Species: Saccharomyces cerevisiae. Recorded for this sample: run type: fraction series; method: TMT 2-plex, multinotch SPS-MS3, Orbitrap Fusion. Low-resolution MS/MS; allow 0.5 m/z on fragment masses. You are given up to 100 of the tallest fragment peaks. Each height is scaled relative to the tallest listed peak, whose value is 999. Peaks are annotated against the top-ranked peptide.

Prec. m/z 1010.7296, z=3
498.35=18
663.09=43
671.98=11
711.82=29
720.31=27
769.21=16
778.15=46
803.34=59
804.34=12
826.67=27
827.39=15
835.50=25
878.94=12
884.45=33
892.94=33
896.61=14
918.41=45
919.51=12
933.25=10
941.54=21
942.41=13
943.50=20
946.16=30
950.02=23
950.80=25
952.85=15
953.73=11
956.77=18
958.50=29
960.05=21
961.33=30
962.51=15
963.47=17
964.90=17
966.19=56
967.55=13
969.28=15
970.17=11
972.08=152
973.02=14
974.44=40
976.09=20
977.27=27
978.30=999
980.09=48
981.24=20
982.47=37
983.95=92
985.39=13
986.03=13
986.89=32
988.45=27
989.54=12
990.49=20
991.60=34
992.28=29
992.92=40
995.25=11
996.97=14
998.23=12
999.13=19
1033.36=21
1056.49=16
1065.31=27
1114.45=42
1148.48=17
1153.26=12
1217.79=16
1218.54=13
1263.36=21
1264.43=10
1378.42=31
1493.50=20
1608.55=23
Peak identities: no assignments
Top candidate: unassigned